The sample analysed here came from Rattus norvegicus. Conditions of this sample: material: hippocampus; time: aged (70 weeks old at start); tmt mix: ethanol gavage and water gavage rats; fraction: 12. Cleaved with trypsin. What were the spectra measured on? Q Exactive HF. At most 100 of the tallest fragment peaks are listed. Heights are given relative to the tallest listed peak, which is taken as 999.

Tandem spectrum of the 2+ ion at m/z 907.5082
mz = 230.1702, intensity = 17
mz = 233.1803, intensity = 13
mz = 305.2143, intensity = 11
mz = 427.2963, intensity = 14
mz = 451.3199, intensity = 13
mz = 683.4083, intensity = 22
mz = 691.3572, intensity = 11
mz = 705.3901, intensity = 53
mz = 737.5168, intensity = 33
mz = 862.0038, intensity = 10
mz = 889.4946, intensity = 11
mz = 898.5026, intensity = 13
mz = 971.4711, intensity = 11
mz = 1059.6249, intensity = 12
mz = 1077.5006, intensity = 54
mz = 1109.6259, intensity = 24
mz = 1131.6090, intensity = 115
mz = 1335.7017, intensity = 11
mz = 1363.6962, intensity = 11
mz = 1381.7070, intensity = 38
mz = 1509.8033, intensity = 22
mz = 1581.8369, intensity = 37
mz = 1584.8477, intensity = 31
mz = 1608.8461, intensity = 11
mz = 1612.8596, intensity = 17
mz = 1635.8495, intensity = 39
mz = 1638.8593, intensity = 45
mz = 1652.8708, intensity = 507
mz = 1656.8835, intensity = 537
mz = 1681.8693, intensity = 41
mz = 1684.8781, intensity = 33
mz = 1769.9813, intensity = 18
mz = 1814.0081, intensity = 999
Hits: none found
Precursor neutral mass: 1813.002 Da